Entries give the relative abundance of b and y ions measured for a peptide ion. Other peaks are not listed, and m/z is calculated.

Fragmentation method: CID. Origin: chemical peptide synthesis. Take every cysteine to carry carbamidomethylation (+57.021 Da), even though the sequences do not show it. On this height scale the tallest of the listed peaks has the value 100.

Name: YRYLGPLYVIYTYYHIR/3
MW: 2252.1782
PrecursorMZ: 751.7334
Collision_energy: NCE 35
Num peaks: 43
242.121 1 b3(2+)
288.203 5 y2
294.666 1 y4(2+)
320.172 3 b2
327.174 1 b5(2+)
376.198 7 y5(2+)
425.262 20 y3
426.722 12 y6(2+)
432.242 6 b7(2+)
483.235 6 b3
508.253 20 y7(2+)
513.774 44 b8(2+)
563.308 55 b9(2+)
564.795 22 y8(2+)
588.325 51 y4
596.319 8 b4
614.330 16 y9(2+)
619.850 22 b10(2+)
653.341 8 b5
695.861 16 y10(2+)
701.382 18 b11(2+)
751.389 1 y5
752.403 1 y11(2+)
829.440 7 y13(2+)
833.437 7 b13(2+)
852.436 78 y6
863.477 27 b7
967.514 11 y15(2+)
983.499 28 b15(2+)
1015.500 100 y7
1026.541 41 b8
1040.041 10 b16(2+)
1045.565 3 y16(2+)
1125.609 47 b9
1128.584 40 y8
1227.652 10 y9
1238.693 21 b10
1390.715 2 y10
1401.757 4 b11
1502.804 1 b12
1503.799 1 y11
1665.868 1 b13
1828.931 1 b14

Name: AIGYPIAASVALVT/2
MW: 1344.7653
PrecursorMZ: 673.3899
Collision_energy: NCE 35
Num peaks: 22
219.134 9 y2
242.150 2 b3
332.218 5 y3
403.255 7 y4
405.213 31 b4
502.266 12 b5
502.324 12 y5
589.356 32 y6
615.350 30 b6
660.393 7 y7
686.387 11 b7
731.430 6 y8
757.424 53 b8
844.456 11 b9
844.514 11 y9
941.567 35 y10
943.525 16 b10
1014.562 24 b11
1104.630 1 y11
1127.646 100 b12
1161.651 2 y12
1226.714 8 b13

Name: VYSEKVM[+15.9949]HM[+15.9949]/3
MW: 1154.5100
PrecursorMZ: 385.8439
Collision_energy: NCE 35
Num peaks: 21
152.060 1 y2(2+)
166.053 1 y1
225.577 1 y3(2+)
263.139 11 b2
275.112 1 y4(2+)
303.112 1 y2
304.158 1 b5(2+)
339.159 1 y5(2+)
350.171 1 b3
403.680 1 y6(2+)
427.210 1 b7(2+)
447.196 100 y7(2+)
450.148 1 y3
479.214 1 b4
495.739 2 b8(2+)
528.728 29 y8(2+)
549.216 1 y4
607.309 1 b5
677.311 1 y5
853.412 1 b7
893.386 1 y7

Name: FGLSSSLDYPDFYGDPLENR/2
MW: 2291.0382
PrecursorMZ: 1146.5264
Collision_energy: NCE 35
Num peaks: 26
492.245 2 b5
579.277 1 b6
613.278 3 y10(2+)
628.341 40 y5
692.361 2 b7
743.336 2 y12(2+)
743.368 2 y6
800.390 20 y7
800.849 20 y13(2+)
807.388 13 b8
857.391 4 y14(2+)
944.423 6 y16(2+)
963.453 25 y8
970.452 33 b9
987.939 9 y17(2+)
1044.481 7 y18(2+)
1182.531 5 b11
1322.601 100 y11
1329.600 11 b12
1485.664 46 y12
1492.663 12 b13
1600.691 20 y13
1664.712 26 b15
1713.776 4 y14
1761.764 2 b16
1800.807 4 y15

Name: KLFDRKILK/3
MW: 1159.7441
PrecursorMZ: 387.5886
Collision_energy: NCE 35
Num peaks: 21
147.113 39 y1
187.144 12 y3(2+)
195.131 2 b3(2+)
242.186 41 b2
251.192 12 y4(2+)
260.197 16 y2
329.242 32 y5(2+)
330.695 28 b5(2+)
373.281 54 y3
386.756 2 y6(2+)
389.255 1 b3
451.285 46 b7(2+)
460.290 42 y7(2+)
501.376 11 y4
504.282 8 b4
507.827 74 b8(2+)
516.832 100 y8(2+)
657.477 1 y5
660.383 12 b5
772.504 1 y6
788.478 1 b6